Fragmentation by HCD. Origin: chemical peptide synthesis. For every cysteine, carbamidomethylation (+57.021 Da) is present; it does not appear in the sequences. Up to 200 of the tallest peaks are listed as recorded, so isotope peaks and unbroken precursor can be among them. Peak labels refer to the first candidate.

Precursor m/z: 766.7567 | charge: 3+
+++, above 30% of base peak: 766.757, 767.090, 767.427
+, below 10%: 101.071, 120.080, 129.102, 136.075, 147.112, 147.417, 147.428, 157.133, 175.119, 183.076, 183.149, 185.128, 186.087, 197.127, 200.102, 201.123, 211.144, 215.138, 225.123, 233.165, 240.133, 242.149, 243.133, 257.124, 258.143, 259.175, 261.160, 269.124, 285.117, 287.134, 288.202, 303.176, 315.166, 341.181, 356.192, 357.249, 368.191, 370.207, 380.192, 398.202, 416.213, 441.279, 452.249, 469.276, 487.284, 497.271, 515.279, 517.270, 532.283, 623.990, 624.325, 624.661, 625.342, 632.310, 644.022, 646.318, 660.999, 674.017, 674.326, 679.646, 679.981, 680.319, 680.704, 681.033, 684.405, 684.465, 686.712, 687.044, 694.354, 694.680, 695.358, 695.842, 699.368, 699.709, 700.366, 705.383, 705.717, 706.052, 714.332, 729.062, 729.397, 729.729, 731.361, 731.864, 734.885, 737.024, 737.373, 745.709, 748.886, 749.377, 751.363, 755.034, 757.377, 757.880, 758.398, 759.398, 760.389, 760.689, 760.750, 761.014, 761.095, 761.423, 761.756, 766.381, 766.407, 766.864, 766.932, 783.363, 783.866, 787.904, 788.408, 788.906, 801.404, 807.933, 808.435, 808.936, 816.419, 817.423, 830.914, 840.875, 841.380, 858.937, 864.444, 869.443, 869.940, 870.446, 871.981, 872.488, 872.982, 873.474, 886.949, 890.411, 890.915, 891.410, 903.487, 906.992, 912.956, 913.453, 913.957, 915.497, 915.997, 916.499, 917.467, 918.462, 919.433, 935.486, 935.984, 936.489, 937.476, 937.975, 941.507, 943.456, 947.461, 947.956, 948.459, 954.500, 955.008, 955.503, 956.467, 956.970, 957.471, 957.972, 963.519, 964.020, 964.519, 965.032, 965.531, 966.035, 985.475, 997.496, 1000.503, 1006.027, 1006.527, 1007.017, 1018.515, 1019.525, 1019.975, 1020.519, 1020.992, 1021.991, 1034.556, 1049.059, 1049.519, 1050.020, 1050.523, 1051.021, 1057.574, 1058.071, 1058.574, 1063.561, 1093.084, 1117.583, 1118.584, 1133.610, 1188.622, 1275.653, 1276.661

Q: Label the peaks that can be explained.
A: Imm-Q at 101.071; a2 at 157.133; y1 at 175.119; b2 at 185.128; b3 at 242.149; int(AGQ) at 257.124; y2 at 288.202; int(QVS) at 315.166; int(AGQV) at 356.192; b4 at 370.207; a5 at 441.279; b5-NH3 at 452.249; b5 at 469.276; y11^2 at 646.318; b7 at 684.405; y12-NH3^2 at 694.354; y19^3 at 705.383; y19^3 iso1 at 705.717; y19^3 iso2 at 706.052; y20^3 at 729.062; y20^3 iso1 at 729.397; y20^3 iso2 at 729.729; precursor-H2O^3 at 760.750; precursor^3 at 766.757; precursor^3 iso1 at 767.090; precursor^3 iso2 at 767.427; y14^2 at 807.933; y14^2 iso1 at 808.435; y14^2 iso2 at 808.936; y15^2 at 871.981; y15^2 iso1 at 872.488; y15^2 iso2 at 872.982; y16-NH3^2 at 906.992; y16^2 at 915.497; y16^2 iso1 at 915.997; y16^2 iso2 at 916.499; b18^2 at 941.507; y17^2 at 965.032; y17^2 iso1 at 965.531; y17^2 iso2 at 966.035; b19^2 at 1006.027; b19^2 iso1 at 1006.527; y19-NH3^2 at 1049.059; y19^2 at 1057.574; y19^2 iso1 at 1058.071; y19^2 iso2 at 1058.574; y20^2 at 1093.084

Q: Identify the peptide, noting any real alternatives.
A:
- IAGQVSKPLLSVRSEMNAELR [secure, 98%]